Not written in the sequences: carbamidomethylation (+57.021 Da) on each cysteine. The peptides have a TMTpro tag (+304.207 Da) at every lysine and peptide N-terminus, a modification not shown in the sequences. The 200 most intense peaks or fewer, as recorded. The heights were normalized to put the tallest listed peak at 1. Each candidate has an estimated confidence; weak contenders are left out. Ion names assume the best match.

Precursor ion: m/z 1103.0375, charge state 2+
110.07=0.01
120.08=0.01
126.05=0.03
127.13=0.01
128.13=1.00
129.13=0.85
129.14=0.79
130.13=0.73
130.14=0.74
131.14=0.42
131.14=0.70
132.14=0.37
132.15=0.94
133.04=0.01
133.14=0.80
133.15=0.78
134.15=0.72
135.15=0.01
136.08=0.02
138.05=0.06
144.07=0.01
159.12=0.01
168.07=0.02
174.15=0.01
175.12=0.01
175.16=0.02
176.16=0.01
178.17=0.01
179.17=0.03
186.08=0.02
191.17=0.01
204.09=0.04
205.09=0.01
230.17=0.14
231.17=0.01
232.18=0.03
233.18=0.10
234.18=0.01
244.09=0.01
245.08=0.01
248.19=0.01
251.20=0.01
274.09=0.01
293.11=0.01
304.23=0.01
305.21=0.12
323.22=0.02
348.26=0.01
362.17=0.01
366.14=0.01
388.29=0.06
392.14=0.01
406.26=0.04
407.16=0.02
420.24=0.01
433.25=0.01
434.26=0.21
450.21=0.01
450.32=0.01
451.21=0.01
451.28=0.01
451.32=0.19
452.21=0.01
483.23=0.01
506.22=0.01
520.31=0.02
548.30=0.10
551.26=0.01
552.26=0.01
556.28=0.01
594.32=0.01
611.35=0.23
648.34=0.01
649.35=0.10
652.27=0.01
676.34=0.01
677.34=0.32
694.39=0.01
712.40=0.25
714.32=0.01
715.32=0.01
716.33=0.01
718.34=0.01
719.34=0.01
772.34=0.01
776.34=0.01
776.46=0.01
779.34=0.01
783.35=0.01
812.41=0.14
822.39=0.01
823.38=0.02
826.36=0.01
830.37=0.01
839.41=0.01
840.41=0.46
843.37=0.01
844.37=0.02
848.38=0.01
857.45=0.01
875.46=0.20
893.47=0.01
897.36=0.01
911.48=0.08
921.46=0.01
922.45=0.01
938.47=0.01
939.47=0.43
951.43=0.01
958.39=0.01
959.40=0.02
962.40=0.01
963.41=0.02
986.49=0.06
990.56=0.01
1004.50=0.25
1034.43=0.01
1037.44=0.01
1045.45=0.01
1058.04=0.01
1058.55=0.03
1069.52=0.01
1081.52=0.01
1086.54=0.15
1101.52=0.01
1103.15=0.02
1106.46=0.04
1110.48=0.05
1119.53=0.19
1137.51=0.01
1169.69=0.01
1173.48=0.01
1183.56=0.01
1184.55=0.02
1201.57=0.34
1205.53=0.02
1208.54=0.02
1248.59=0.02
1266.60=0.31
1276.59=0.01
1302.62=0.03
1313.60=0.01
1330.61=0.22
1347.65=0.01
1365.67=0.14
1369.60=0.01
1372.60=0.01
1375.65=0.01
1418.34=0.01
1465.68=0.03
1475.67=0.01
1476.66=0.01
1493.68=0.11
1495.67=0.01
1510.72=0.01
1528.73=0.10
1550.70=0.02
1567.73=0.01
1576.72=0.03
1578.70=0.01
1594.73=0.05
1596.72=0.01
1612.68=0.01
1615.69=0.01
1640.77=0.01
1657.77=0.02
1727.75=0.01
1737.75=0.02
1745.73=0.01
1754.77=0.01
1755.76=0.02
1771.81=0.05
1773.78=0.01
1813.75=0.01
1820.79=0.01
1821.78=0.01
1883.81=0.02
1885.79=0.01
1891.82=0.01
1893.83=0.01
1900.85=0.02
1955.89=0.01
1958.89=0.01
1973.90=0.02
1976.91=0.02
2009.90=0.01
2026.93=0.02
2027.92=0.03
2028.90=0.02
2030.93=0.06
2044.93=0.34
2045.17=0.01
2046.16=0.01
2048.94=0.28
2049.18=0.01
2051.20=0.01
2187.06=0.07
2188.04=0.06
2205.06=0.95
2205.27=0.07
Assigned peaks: 451.32 (y1); 611.35 (y2); 712.40 (y3); 875.46 (y4); 1004.50 (y5); 1119.53 (y6); 1266.60 (y7); 1365.67 (y8); 1528.73 (y9); 1657.77 (y10); 1771.81 (y11); 434.26 (b1); 548.30 (b2); 677.34 (b3); 840.41 (b4); 939.47 (b5); 1086.54 (b6); 1201.57 (b7); 1330.61 (b8); 1493.68 (b9); 1594.73 (b10); 594.32 (y2-NH3); 694.39 (y3-H2O); 857.45 (y4-H2O); 986.49 (y5-H2O); 551.26 (y6-H2O++); 1248.59 (y7-H2O); 1347.65 (y8-H2O); 1510.72 (y9-H2O); 822.39 (b4-H2O); 823.38 (b4-NH3); 921.46 (b5-H2O); 922.45 (b5-NH3); 1069.52 (b6-NH3); 1183.56 (b7-H2O); 1184.55 (b7-NH3); 1475.67 (b9-H2O); 1476.66 (b9-NH3); 1576.72 (b10-H2O); 406.26 (a1); 520.31 (a2); 649.35 (a3); 812.41 (a4); 911.48 (a5); 1058.55 (a6); 1302.62 (a8); 1465.68 (a9); 2205.06 (p); 244.09 (internal NE); 245.08 (internal DE); 293.11 (internal EY); 362.17 (internal VFD); 392.14 (internal FDE); 407.16 (internal NEY); 506.22 (internal NEYV); 120.08 (immonium F); 133.04 (immonium C(cam)); 136.08 (immonium Y); 305.21 (cleaved tag); 127.13 (reporter ion); 128.13 (reporter ion); 129.13 (reporter ion); 129.14 (reporter ion); 130.13 (reporter ion); 130.14 (reporter ion); 131.14 (reporter ion); 131.14 (reporter ion); 132.14 (reporter ion); 132.15 (reporter ion); 133.14 (reporter ion); 133.15 (reporter ion); 134.15 (reporter ion); 135.15 (reporter ion)
Proposed peptide: ENEYVFDEYTCK
ID confidence: 99%
Other candidates: none
Modified residues: only the fixed ones | Monoisotopic mass: 2204.0593 Da | Share of listed intensity explained: 86% | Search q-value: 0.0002 | From protein: Metabotropic glutamate receptor 5 (Grm5, P31424) | Position in protein: 538-549 | Observed mass: 2204.060 Da | Residues the ladder does not order: none

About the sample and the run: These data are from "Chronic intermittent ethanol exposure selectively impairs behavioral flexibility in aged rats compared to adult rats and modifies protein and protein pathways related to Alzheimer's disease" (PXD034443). Taxon: Rattus norvegicus. Sample conditions: material: hippocampus; time: aged (70 weeks old at start); tmt mix: ethanol gavage and water gavage rats; fraction: 14. Digested with trypsin. The peptides were measured on Q Exactive HF.